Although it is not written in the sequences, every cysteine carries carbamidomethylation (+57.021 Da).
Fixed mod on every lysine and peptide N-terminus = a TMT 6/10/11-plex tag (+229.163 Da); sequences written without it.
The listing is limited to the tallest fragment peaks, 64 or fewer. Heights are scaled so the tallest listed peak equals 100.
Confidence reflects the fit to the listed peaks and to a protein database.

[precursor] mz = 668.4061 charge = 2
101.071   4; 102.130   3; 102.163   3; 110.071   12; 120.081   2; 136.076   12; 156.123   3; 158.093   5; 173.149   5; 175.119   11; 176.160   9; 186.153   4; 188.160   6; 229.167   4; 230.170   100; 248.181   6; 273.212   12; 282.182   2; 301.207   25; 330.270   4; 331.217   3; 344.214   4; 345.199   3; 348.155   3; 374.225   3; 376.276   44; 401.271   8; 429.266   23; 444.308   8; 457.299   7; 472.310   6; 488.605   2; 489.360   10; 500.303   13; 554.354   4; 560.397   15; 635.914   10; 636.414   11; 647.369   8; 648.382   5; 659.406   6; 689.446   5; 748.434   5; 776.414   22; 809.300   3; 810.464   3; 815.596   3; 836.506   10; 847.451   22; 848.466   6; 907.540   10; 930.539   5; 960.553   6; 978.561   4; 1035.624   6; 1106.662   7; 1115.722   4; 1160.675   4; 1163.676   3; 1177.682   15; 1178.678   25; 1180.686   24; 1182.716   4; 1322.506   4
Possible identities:
1. AQAFEAIK	0.99
PTMs: only the fixed ones
Molecular formula: C56[13C]8H104N12[15N]2O16
Calculated mass: 1334.7964 Da
Precursor mass error: +0.9 ppm
Explained intensity: 55%
Cleavages seen: 7 of 7
Source protein: Mitochondrial ribosomal protein 63 (Mrpl57, A0A8I6AJG2)
Position in protein: 68-75
Protein's organism: Rattus norvegicus
Order not shown by the fragments: none
Fragment matches: imm Q 101.071 | imm F 120.081 | tag ion 230.170 | a1 273.212 | b1 301.207 | int AFE 348.155 | y1 376.276 | a2 401.271 | b2 429.266 | a3 472.310 | y2 489.360 | b3 500.303 | y3 560.397 | b4 647.369 | precursor-H2O 2+ 659.406 | y4 689.446 | b5 776.414 | y5 836.506 | b6 847.451 | y6 907.540

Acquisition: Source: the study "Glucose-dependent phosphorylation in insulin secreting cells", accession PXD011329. Derived from Rattus norvegicus. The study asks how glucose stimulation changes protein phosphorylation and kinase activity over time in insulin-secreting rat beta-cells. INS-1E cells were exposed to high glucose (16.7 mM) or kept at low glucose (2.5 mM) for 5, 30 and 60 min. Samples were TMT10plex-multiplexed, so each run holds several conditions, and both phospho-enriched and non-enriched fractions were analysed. Experimental condition: strain: INS-1E; material: cell lysate; medium: Krebs-Ringer bicarbonate HEPES buffer; multiplexed conditions: high glucose 16.7 mM and low glucose 2.5 mM at 5, 30 and 60 min. The proteins were cleaved with trypsin. Which instrument? LTQ Orbitrap Elite.